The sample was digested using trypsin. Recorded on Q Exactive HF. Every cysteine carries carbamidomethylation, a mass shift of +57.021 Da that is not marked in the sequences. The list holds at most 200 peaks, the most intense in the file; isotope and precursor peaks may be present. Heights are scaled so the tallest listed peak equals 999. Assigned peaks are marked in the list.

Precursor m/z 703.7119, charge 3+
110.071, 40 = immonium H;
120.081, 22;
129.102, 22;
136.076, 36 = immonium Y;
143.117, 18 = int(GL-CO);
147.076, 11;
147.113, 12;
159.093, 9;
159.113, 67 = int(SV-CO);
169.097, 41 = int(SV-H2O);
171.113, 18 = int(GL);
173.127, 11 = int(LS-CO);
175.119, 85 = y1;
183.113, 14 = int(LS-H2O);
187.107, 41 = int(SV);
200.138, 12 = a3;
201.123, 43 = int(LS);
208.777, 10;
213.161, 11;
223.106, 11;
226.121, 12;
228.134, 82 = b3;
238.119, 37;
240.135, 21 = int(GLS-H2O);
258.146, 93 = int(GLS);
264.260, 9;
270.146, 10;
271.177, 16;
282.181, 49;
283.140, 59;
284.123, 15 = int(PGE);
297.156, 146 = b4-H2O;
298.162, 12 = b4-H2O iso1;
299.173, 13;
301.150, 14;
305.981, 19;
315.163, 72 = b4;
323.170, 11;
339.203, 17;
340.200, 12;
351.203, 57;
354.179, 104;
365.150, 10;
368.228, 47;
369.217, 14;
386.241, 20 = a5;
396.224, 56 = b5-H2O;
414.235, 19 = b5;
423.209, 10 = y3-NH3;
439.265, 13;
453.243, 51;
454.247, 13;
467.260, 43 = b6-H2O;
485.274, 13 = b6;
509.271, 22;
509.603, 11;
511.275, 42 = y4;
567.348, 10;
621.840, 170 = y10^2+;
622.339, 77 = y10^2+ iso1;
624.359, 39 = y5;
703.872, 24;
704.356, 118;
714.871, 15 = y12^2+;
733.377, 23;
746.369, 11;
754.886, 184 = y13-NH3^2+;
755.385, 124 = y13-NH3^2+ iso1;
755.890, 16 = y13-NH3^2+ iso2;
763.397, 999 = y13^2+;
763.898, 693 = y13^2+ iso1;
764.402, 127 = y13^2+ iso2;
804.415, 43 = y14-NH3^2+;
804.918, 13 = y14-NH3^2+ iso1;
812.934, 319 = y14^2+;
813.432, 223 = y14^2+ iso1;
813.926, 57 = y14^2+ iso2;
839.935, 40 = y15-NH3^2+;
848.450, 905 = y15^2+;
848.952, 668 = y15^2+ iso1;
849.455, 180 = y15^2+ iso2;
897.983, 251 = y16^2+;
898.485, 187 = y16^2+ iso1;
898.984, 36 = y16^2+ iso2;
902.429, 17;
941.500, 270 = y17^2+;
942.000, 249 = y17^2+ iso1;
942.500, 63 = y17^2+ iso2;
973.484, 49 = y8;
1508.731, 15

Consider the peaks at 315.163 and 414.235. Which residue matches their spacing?
The step is 99.072; valine (V) has residue mass 99.068 and matches it.

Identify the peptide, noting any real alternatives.
GGLSVAVPGEIRGYELAHQR
Probability correct: 99%

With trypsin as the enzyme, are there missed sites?
1 in total, after R12.

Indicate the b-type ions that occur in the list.
b3, b4, b5 and b6.

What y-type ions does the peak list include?
y1, y4, y5, y8, y10, y12, y13, y14, y15, y16 and y17.